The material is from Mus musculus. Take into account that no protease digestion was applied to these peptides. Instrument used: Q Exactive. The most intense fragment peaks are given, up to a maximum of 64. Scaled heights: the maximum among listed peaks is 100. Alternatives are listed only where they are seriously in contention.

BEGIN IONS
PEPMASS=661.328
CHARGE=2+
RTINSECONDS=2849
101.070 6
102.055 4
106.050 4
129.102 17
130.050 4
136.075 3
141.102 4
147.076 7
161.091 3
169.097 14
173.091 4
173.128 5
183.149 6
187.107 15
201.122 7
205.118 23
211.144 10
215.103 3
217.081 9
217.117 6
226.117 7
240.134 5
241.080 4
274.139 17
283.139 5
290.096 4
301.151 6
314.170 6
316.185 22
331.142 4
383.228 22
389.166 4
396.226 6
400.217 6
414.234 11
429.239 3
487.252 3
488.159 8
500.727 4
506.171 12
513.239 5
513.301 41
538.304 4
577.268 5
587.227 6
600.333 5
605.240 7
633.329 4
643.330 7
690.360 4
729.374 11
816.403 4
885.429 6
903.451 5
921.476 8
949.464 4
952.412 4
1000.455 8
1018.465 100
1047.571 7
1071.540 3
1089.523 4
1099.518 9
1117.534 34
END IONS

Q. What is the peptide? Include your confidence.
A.
1. DGKLVSESSDVVS: 0.99

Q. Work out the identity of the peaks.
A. {"106.050": "y1+", "205.118": "y2+", "301.151": "b3+", "414.234": "b4+", "513.301": "b5+", "600.333": "b6+", "729.374": "b7+", "816.403": "b8+", "1018.465": "b10+", "1117.534": "b11+", "187.107": "y2-H2O+", "283.139": "b3-H2O+", "396.226": "b4-H2O+", "885.429": "b9-H2O+", "1000.455": "b10-H2O+", "500.727": "b10-H2O++", "1099.518": "b11-H2O+", "215.103": "internal DV", "217.081": "internal SE", "290.096": "internal SSD", "314.170": "internal DVV", "389.166": "internal SSDV", "102.055": "immonium E"}

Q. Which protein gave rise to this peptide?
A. Keratin, type II cytoskeletal 8 (Krt8, P11679), residues 477 to 489.

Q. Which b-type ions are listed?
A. b3, b4, b5, b6, b7, b8, b10 and b11.

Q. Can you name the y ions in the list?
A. y1 and y2.